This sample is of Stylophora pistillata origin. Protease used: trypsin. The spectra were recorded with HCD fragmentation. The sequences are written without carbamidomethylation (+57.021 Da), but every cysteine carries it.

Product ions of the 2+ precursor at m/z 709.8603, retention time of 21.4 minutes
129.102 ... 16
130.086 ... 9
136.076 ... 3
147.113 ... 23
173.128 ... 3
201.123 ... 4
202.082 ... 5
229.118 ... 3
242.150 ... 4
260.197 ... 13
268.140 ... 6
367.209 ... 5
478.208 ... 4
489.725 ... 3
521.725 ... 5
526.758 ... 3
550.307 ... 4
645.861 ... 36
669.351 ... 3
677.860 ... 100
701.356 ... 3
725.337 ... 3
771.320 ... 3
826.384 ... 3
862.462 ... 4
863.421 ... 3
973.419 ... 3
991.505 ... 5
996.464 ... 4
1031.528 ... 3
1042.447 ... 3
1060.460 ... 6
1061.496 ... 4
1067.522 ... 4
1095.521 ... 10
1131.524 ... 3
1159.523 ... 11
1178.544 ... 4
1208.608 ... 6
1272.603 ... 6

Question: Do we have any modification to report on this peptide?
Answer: Yes, list cyclisation to pyroglutamate on the N-terminus, oxidation on M6 and oxidation on M8.

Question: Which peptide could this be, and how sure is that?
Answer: [Gln->pyro-Glu]-QRVPNM[Oxidation]TM[Oxidation]SVIK [99%]

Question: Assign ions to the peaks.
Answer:
  129.102 y1-H2O
  130.086 y1-NH3
  147.113 y1
  260.197 y2
  268.140 b2
  367.209 b3
  478.208 b8-H2O(2+)
  521.725 b9-H2O(2+)
  526.758 y9(2+)
  677.860 parent-CH4SO(2+)
  701.356 parent-NH3(2+)
  725.337 b6
  826.384 b7
  973.419 b8
  1042.447 b9-H2O
  1060.460 b9
  1095.521 b10-CH4SO
  1131.524 a10
  1159.523 b10
  1208.608 b11-CH4SO
  1272.603 b11

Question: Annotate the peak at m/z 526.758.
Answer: m/z 526.758 is due to y9(2+), that is, the last 9 residues (PNMTMSVIK), charge 2+.

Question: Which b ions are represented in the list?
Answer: b2, b3, b6, b7, b8, b9, b10 and b11.

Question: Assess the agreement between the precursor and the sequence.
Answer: The error is +0.2 ppm relative to the theoretical m/z of 709.8602.